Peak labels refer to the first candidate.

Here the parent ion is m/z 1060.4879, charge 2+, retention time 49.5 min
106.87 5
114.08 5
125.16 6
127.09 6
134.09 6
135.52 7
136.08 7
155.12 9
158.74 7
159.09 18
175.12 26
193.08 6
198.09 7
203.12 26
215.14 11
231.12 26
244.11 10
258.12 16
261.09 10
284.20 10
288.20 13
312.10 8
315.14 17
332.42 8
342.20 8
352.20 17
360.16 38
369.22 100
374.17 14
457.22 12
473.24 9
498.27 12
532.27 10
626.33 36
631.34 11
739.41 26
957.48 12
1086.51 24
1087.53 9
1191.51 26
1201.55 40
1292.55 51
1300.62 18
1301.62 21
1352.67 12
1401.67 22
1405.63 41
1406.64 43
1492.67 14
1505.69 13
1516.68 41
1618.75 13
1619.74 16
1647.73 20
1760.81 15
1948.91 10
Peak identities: 175.12 (y1 +R) | 369.22 (y3 +PP) | 498.27 (y4 +E) | 626.33 (y5 +Q) | 739.41 (y6 +I) | 957.48 (y7 +W(+31.99)) | 1086.51 (y8 +E) | 1201.55 (y9 +D) | 1300.62 (y10 +V) | 1401.67 (y11 +T) | 1516.68 (y12 +D) | 1647.73 (y13 +M) | 1760.81 (y14 +L) | 231.12 (b2 +VM) | 360.16 (b3 +E) | 473.24 (b4 +L) | 352.20 (y3-NH3) | 203.12 (a2) | 261.09 (internal-ME) | 374.17 (internal-MEL) | 159.09 (Imm-W) | 1301.62 (y10 iso1)
Proposed peptides: {"VMELMDTVDEW(+31.99)IQEPPR": 0.90}
PTMs: dioxidation on W11
Molecular formula: C91H142N22O32S2
Error: +0.5 ppm
Matched intensity: 56%
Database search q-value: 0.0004
Source protein: Elongation factor Tu (tuf, A0A2A6EK37)
Position in protein: 190-206
Neutral mass: 2118.961 Da
Order not shown by the fragments: V1-M2

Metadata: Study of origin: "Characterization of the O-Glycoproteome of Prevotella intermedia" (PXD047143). The sample under study is from Prevotella intermedia ATCC 25611 = DSM 20706. Enzyme used for proteolysis: trypsin. Measurements were performed with Orbitrap Fusion Lumos as the instrument.